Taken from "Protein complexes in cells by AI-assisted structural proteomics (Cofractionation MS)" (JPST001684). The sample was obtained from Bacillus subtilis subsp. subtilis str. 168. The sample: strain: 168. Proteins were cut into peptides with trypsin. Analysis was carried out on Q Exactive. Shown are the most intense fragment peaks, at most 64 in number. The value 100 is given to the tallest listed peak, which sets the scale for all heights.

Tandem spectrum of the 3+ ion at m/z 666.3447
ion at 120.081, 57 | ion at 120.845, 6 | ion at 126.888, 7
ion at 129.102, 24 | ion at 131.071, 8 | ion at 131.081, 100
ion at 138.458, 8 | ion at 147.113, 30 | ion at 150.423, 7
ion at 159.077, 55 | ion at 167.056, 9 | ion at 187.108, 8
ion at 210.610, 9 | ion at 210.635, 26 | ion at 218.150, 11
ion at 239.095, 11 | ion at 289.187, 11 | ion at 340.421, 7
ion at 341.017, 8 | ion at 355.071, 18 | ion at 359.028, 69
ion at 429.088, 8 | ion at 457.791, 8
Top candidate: SATGFSVSTEASKNDIIAAK (toss-up)
Assignments:
- 131.081: a2
- 120.081: F immonium
- 159.077: b2
- 147.113: y1
- 129.102: y1-H2O
- 289.187: y3
- 218.150: y2
- 187.108: int(SV)